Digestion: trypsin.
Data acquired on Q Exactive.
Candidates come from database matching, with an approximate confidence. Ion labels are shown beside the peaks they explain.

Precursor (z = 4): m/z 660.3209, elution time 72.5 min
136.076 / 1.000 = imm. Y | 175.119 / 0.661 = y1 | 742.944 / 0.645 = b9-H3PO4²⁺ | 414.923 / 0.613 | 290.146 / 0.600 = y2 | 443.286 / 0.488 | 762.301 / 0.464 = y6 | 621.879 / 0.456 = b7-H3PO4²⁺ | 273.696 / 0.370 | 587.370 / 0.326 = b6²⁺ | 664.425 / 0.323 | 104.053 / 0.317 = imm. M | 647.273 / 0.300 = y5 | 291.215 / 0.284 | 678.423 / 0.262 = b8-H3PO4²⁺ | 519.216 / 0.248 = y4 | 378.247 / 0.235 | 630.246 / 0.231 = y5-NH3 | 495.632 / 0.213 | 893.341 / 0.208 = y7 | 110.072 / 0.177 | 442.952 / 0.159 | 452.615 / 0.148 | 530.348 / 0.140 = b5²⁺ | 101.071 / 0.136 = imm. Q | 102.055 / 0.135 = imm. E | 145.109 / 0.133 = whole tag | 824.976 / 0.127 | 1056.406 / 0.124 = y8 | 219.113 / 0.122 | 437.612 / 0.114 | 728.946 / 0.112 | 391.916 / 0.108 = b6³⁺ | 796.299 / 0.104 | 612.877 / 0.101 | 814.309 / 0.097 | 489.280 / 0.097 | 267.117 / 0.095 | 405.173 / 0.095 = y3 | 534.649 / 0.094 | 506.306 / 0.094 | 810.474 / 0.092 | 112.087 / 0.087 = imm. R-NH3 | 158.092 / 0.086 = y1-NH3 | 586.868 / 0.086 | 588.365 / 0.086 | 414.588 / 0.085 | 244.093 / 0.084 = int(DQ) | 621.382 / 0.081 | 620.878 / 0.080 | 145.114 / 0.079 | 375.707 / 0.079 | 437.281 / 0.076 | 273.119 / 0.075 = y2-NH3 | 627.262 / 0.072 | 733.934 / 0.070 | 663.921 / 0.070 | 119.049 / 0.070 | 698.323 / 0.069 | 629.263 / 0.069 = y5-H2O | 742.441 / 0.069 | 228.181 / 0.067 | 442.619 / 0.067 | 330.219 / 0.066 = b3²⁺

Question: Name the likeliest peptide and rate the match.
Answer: [iTRAQ4plex]-K[iTRAQ4plex]LEK[iTRAQ4plex]QNS[Phospho]LEYMDQNDDR (confidence 99%)